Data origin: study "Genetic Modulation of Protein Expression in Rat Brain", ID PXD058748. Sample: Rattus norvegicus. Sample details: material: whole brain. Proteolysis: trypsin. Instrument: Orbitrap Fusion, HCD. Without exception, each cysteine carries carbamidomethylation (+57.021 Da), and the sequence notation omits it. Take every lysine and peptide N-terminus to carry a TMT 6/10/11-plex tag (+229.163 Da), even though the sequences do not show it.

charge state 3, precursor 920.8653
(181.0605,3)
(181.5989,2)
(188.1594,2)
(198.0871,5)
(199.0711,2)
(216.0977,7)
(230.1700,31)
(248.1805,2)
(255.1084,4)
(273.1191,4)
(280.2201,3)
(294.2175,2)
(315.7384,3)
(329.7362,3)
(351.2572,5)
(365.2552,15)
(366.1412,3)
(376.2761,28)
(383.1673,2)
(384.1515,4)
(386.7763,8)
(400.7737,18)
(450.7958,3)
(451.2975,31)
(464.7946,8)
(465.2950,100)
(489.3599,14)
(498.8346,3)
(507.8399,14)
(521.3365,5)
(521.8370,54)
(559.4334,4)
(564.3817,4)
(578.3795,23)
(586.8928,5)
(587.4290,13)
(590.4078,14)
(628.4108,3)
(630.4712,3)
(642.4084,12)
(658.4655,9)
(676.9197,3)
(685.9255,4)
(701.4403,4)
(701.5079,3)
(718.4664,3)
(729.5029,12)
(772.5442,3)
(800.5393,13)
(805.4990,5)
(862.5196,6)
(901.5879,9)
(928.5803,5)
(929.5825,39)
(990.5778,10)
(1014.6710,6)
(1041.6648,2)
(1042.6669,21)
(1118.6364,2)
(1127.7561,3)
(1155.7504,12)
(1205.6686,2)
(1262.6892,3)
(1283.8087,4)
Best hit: KAAAELLQSQGSQAGGSQTLK (0.99)
Mods: only the fixed ones | Elemental formula: C110[13C]12H209N30[15N]3O38 | Share of listed intensity explained: 81% | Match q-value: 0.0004 | Protein match: Septin (Septin6, A0A8I6AA08) | Location: 400-420 | Measured neutral mass: 2759.574 Da
Identified fragments: 465.2950 b5++, 521.8370 b6++, 929.5825 b5, 230.1700 intact tag, 376.2761 y1, 578.3795 b7++, 1042.6669 b6, 400.7737 b4++, 365.2552 b3++, 590.4078 y3, 489.3599 y2, 587.4290 b1, 800.5393 b4, 1155.7504 b7, 729.5029 b3, 642.4084 b8++, 990.5778 y8, 901.5879 a5, 658.4655 b2, 216.0977 int(QS), 1014.6710 a6, 862.5196 y6, 805.4990 y5, 198.0871 int(QS-H2O), 255.1084 int(SQG-H2O), 1283.8087 b8, 273.1191 int(SQG), 559.4334 a1, 685.9255 b9++, 701.4403 y4-NH3, 701.5079 a3, 772.5442 a4, 718.4664 y4, 329.7362 b2++, 676.9197 b9-H2O++, 1127.7561 a7, 630.4712 a2, 1262.6892 y11, 294.2175 b1++, 1118.6364 y9, 1205.6686 y10